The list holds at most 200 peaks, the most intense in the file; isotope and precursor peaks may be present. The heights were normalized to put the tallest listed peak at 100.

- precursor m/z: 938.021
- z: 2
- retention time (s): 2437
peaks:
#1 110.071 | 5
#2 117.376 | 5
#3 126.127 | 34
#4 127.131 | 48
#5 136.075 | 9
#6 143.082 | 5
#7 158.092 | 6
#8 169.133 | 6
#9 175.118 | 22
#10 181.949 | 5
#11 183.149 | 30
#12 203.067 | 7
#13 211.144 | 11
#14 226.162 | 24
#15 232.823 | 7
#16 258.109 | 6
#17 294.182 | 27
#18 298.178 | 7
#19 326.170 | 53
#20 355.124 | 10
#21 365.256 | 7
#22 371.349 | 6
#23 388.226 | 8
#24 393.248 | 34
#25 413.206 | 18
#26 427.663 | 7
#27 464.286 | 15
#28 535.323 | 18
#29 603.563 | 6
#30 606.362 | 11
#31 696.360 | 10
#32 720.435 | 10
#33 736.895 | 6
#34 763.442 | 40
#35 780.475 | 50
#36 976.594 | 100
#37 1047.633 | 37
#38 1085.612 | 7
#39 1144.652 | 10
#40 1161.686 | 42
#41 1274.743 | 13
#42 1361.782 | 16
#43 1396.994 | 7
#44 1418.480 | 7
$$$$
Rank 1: PLDSTSINAPVPPVVAAAR
How sure: confident
Mods: none
Calculated monoisotopic mass: 1874.0262 Da
Share of listed intensity explained: 71%
Bond coverage: 11 of 18
Protein match: Glutamyl-tRNA(Gln) amidotransferase subunit A (gatA, A0AA45L3Q7)
Residues: 237-255
Peptide ends: one end was not made by the enzyme
Fragment ions:
175.12,y1
388.23,y4
780.48,y8
976.59,y10
1047.63,y11
1161.69,y12
1274.74,y13
1361.78,y14
211.14,b2
326.17,b3
413.21,b4
158.09,y1-NH3
763.44,y8-NH3
1144.65,y12-NH3
696.36,b7-H2O
183.15,a2
298.18,a3
143.08,internal AA
203.07,internal DS
294.18,internal PVP
393.25,internal VPPV
464.29,internal PPVVA
535.32,internal PPVVAA

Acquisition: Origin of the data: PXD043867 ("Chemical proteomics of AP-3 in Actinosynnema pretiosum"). The biological material was derived from Actinosynnema pretiosum. Experimental condition: strain: ATCC 31280; material: mycelium cell lysate; genotype: wild type; extract: photoaffinity probe pull-down, streptavidin enrichment; tmt mix: dead-YNE control probe (126) and QG-YNE AP-3 probe (127). The digest was prepared with trypsin. Which instrument and fragmentation? Orbitrap Fusion Lumos and HCD.